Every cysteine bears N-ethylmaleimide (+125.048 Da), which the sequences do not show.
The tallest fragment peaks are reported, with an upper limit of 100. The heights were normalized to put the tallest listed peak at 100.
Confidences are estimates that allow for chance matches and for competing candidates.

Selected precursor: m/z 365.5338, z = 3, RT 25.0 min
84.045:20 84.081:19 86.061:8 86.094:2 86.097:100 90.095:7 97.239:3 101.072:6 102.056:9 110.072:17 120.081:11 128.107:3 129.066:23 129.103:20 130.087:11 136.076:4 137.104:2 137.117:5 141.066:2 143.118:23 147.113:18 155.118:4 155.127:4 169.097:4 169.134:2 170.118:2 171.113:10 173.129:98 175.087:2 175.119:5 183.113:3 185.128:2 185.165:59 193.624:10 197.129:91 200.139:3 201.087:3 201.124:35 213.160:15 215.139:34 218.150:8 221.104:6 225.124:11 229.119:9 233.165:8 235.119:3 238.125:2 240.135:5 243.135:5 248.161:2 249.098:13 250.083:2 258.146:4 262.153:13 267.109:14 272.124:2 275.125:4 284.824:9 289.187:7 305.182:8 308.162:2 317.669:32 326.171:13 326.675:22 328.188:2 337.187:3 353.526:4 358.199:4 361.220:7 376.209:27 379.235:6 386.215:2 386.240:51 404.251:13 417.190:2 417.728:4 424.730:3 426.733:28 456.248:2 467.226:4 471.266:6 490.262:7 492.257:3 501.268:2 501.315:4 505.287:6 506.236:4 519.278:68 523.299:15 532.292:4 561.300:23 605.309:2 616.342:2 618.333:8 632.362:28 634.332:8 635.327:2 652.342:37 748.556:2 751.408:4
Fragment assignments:
m/z 86.097: Imm-L/I
m/z 386.240: y4
m/z 652.342: y6
m/z 201.124: y2-NH3
m/z 215.139: a2
m/z 426.733: y8++
m/z 376.209: y7++
m/z 326.675: y6++
m/z 129.103: y1-H2O
m/z 84.045: Imm-E-H2O
m/z 84.081: Imm-K-NH3
m/z 147.113: y1
m/z 110.072: Imm-H
m/z 523.299: y5
m/z 326.171: b3-H2O
m/z 262.153: y5++
m/z 130.087: y1-NH3
m/z 225.124: b2-H2O
m/z 193.624: y4++
m/z 284.824: y8+++
m/z 102.056: a1
m/z 218.150: y2
m/z 289.187: y3
m/z 240.135: PAA internal
m/z 243.135: b2
m/z 417.728: y8-H2O++
m/z 467.226: TVQ(+0.98)H internal
m/z 751.408: y7
m/z 200.139: y2-H2O
Putative peptide: EITVQ(+0.98)HPAAK
Estimated confidence: 0.99
Chemical formula: C48H79N13O16
Precursor error: +2.6 ppm
Matched intensity: 43%
From protein: T-complex protein 1 subunit gamma (CCT3, P48605)
Position in protein: 70-79
Organism: Drosophila melanogaster
Observed mass: 1093.580 Da
Stretches of unproven order: E1-I2

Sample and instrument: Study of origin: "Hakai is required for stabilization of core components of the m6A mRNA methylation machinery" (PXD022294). The origin of the sample is Drosophila melanogaster. The study asks how the E3 ubiquitin ligase Hakai contributes to the m6A mRNA methyltransferase complex in Drosophila S2R+ cells. Proteome analyses compared Hakai-depleted cells with lacZ dsRNA control cells using SILAC forward and reverse label swaps, and label-free proteomes were acquired for control knockdowns. Digested with trypsin. Setup: Q Exactive Plus, HCD.